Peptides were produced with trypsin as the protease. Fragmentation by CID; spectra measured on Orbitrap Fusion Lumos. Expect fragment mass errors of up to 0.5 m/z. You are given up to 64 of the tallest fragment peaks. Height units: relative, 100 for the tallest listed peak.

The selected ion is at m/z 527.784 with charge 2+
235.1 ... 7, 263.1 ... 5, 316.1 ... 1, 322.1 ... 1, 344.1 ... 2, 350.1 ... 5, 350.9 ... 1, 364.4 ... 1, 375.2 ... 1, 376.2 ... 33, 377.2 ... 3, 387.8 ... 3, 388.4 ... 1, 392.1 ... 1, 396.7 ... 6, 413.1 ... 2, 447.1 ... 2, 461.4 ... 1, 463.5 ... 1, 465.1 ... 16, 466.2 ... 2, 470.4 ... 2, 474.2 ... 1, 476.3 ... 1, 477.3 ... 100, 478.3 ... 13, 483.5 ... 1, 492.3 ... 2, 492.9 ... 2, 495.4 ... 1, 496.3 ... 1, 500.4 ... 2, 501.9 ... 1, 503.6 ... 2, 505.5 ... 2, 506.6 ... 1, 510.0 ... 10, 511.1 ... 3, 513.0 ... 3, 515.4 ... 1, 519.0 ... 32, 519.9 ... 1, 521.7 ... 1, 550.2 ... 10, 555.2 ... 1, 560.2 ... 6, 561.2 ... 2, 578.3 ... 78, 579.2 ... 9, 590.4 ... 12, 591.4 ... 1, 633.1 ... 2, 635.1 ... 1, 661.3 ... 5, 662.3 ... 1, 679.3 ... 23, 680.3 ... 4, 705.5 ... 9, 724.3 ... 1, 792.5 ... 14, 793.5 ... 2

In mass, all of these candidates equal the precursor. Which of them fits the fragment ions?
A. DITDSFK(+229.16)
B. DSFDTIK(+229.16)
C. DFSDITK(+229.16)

Candidate C, DFSDITK(+229.16).

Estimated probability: 99%
Ion assignments: 235.1 a2+, 263.1 b2+, 350.1 b3+, 350.9 b3+ isotope, 376.2 y1+, 377.2 y1+ isotope, 387.8 y5-H2O++, 396.7 y5++, 465.1 b4+, 466.2 b4+ isotope, 477.3 y2+, 478.3 y2+ isotope, 519.0 precursor-H2O++, 550.2 a5+, 560.2 b5-H2O+, 561.2 b5-H2O+ isotope, 578.3 b5+, 579.2 b5+ isotope, 590.4 y3+, 591.4 y3+ isotope, 661.3 b6-H2O+, 662.3 b6-H2O+ isotope, 679.3 b6+, 680.3 b6+ isotope, 705.5 y4+, 792.5 y5+, 793.5 y5+ isotope